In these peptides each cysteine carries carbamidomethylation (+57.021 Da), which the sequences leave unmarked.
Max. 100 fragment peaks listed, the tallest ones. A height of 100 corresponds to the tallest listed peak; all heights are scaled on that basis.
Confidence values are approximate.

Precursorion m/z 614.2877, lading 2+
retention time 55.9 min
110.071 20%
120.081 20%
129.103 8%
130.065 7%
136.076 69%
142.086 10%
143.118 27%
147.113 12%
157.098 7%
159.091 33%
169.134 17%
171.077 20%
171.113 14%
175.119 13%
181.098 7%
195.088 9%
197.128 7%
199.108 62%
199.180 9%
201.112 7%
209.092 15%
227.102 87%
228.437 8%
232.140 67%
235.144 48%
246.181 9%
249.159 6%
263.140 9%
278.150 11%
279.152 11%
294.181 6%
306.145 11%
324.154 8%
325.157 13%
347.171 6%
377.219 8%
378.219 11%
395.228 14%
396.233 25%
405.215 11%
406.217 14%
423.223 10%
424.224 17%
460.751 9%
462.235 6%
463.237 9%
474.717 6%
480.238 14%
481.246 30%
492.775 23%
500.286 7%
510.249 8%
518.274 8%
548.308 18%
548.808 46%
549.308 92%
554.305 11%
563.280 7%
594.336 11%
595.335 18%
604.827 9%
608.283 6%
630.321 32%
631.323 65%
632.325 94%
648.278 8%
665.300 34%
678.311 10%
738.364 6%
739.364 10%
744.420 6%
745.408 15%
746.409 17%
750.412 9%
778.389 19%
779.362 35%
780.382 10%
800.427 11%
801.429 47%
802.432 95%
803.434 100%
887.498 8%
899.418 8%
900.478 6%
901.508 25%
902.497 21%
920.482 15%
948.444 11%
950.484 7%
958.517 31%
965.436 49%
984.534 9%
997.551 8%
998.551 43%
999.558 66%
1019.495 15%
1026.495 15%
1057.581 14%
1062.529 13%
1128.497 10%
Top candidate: VYWTDWETK
P(correct): 85%
Alternative assignments: none found
PTMs: none
Molecular formula: C59H78N12O17
Matched intensity: 15%
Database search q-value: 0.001
Organism: Rattus norvegicus
Residues the ladder does not order: W6-T8
Annotation: 129.103 -> y1-H2O; 136.076 -> immonium Y; 147.113 -> y1; 159.091 -> immonium W; 235.144 -> a2; 263.140 -> b2; 474.717 -> y7-NH3++; 563.280 -> y4; 665.300 -> b5; 678.311 -> y5; 779.362 -> y6; 965.436 -> y7; 1128.497 -> y8

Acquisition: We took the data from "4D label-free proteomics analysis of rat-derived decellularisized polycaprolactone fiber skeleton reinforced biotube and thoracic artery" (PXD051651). This one is from Rattus norvegicus. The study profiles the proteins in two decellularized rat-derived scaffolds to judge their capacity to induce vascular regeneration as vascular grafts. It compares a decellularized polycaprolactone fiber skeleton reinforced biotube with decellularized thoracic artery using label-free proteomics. Enzyme: trypsin. Fragmentation by HCD; spectra measured on Orbitrap Fusion.